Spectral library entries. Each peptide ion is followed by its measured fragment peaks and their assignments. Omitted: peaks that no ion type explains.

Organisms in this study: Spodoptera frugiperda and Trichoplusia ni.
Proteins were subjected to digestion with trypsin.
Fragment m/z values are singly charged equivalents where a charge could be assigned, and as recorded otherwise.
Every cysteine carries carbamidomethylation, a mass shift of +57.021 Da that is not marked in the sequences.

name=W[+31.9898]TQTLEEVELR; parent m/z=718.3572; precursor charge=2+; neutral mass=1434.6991
mz  Height  label
158.092  11  y1-NH3
175.119  38  y1
191.081  14  a1
212.103  15  internal TQ-H2O
229.119  8  internal EV
230.114  14  internal TQ
243.134  9  internal LE
288.203  54  y2
292.129  16  a2
302.114  10  b2-H2O
320.124  17  b2
417.247  23  y3
448.185  8  b3
472.238  8  internal QTLE
516.315  29  y4
627.351  7  y5-H2O
645.357  34  y5
756.389  15  y6-H2O
774.398  84  y6
988.541  100  y8
1098.579  14  y9-H2O
1099.565  20  y9-NH3
1116.590  25  y9
1217.636  8  y10
Confidence: 0.90

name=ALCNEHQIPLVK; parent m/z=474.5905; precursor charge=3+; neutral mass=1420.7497
mz  Height  label
110.072  27  imm(H)
129.102  56  y1-H2O
130.087  46  y1-NH3
133.043  19  imm(C(cam))
147.113  74  y1
157.134  100  a2
185.129  18  b2
228.170  8  y2-H2O
246.182  44  y2
310.212  9  internal PLV
359.266  8  y3
404.124  6  internal CNE
456.318  36  y4
541.183  9  internal CNEH
569.402  6  y5
834.519  6  y7
1220.617  5  y10-NH3
1237.637  11  y10
Confidence: 0.99

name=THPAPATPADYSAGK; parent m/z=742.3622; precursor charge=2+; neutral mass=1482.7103
mz  Height  label
110.072  10  imm(H)
129.102  5  y1-H2O
130.086  2  y1-NH3
136.076  4  imm(Y)
141.102  11  internal PA-CO
147.113  3  y1
169.097  17  internal PA
186.124  3  y2-H2O
204.134  6  y2
211.119  13  a2
221.104  6  b2-H2O
235.120  2  internal HP
239.114  100  b2
252.134  6  internal PAT-H2O
270.145  13  internal PAT
275.171  4  y3
284.124  6  internal PAD
336.166  6  b3
337.189  3  internal PAPA
362.203  6  y4
379.208  2  a4
407.204  7  b4
438.235  5  internal PAPAT
447.187  3  internal PADY
525.267  12  y5
553.262  5  internal PATPAD
605.257  2  internal PADYSA
640.294  4  y6
711.332  2  y7
790.371  3  y8-H2O
808.383  44  y8
891.422  5  y9-H2O
909.430  15  y9
980.467  5  y10
1059.512  11  y11-H2O
1077.521  48  y11
1148.558  7  y12
1227.600  3  y13-H2O
1245.610  38  y13
1364.662  2  y14-H2O
Confidence: 0.99